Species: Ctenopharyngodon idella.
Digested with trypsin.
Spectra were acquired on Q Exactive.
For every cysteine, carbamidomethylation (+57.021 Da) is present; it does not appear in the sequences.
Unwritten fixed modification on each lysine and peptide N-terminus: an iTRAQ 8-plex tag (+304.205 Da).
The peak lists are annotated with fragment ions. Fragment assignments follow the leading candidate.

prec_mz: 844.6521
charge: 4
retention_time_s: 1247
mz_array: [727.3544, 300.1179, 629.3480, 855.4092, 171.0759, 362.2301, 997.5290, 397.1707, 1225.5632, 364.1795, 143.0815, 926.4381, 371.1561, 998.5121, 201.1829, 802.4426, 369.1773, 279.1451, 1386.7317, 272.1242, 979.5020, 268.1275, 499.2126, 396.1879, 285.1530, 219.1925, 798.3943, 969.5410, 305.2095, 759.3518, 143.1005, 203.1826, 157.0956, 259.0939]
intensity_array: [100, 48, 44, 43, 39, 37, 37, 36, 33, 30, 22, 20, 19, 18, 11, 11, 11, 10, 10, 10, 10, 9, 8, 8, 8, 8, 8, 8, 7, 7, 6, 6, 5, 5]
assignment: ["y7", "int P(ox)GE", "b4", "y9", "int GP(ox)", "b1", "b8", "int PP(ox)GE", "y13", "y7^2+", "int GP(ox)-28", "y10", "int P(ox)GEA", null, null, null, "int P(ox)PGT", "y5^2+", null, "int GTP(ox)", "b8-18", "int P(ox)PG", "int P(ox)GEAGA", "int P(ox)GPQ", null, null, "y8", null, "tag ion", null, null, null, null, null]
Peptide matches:
1. GP(ox)PGP(ox)PGTP(ox)GPQGFTGPP(ox)GEP(ox)GEAGAP(ox)GPMGPR - doubtful, 10%
2. GPP(ox)GP(ox)PGTP(ox)GP(ox)QGFTGPPGEP(ox)GEAGAP(ox)GPMGPR - doubtful, 10%
3. GP(ox)PGPP(ox)GTP(ox)GP(ox)QGFTGPPGEP(ox)GEAGAP(ox)GPMGPR - doubtful, 10%
Localization is not certain.